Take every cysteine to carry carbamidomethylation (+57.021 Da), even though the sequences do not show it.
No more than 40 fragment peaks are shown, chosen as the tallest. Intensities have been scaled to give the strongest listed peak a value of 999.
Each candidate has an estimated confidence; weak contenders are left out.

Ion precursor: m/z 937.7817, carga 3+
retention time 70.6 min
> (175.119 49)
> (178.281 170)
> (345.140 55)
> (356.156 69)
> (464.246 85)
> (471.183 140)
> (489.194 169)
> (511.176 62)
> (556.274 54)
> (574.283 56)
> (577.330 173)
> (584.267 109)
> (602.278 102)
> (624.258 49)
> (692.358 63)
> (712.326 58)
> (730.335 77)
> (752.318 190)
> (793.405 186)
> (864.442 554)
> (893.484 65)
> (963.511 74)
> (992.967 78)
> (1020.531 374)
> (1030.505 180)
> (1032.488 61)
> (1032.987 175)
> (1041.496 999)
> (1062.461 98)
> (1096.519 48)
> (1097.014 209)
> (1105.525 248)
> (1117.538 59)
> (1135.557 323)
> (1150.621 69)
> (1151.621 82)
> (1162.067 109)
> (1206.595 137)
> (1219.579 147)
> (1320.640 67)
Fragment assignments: none made
Putative peptide: unknown
Observed mass: 2810.323 Da

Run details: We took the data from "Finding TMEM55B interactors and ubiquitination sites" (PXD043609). Sample source (organism): Homo sapiens. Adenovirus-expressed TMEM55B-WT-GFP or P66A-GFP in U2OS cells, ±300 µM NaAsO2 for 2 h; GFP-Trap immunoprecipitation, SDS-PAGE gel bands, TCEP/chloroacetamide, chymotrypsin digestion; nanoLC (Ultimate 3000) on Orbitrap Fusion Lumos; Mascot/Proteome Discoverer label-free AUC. Sample details: strain: U2OS; material: cells; genotype: overexpression of TMEM55B-GFP; extract: GFP immunoprecipitation, gel bands. Fragment spectra were generated by HCD and measured on Orbitrap Fusion Lumos.